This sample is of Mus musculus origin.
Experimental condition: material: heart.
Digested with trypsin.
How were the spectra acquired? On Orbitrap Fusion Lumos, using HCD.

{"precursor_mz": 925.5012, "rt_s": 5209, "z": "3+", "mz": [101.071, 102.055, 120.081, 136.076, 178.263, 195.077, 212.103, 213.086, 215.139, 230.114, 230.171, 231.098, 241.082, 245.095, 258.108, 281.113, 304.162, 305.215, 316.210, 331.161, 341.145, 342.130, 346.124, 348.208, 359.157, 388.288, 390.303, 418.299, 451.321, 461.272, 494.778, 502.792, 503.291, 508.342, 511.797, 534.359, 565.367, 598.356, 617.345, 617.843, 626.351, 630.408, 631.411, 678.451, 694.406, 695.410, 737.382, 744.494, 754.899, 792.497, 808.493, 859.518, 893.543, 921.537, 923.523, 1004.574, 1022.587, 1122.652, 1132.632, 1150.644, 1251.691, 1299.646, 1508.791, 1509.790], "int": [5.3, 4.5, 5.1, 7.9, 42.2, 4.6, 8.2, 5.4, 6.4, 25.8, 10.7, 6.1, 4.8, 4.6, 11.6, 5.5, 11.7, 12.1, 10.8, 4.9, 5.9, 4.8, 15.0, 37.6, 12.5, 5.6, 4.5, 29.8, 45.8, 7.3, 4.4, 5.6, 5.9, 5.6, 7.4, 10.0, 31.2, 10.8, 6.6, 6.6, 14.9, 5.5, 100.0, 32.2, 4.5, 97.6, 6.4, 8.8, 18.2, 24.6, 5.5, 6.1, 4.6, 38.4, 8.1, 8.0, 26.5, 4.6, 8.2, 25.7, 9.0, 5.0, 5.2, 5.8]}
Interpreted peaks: {"101.071": "Q immonium", "102.055": "E immonium", "120.081": "F immonium", "212.103": "TQ-H2O internal", "213.086": "ET-H2O internal", "215.139": "IT internal", "230.114": "TQ internal", "231.098": "ET internal", "245.095": "PM(ox) internal", "258.108": "QE internal", "305.215": "whole tag", "316.210": "y3-CH4SO^2", "331.161": "TQT internal", "341.145": "ETQ-H2O internal", "346.124": "TED internal", "348.208": "y3^2", "359.157": "ETQ internal", "390.303": "a1", "418.299": "b1", "451.321": "y1", "534.359": "y2-CH4SO", "565.367": "b2", "598.356": "y2", "631.411": "y3-CH4SO", "678.451": "b3", "695.410": "y3", "737.382": "y16^3", "744.494": "y4-CH4SO", "792.497": "b4", "808.493": "y4", "859.518": "y5-CH4SO", "893.543": "a5", "921.537": "b5", "923.523": "y5", "1004.574": "b6-H2O", "1022.587": "b6", "1122.652": "a7", "1132.632": "b7-H2O", "1150.644": "b7", "1251.691": "b8", "1508.791": "b10", "1509.790": "b10 13C"}
Hits:
#1 (tmtpro)-LFLNETQTQEITEDIPM(ox)K(tmtpro): 0.99
PTMs: a TMTpro tag on the N-terminus, oxidation on M17 and a TMTpro tag on K18 | Chemical formula: C110[13C]14H202N24[15N]4O40S | Calculated monoisotopic mass: 2773.4705 Da | Intensity explained: 79% | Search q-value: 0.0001 | Source protein: Isoleucine--tRNA ligase, cytoplasmic (Iars1, Q8BU30) | Protein positions: 1227-1244 | Observed mass: 2773.482 Da | Order not shown by the fragments: Q9-E10, I11-E13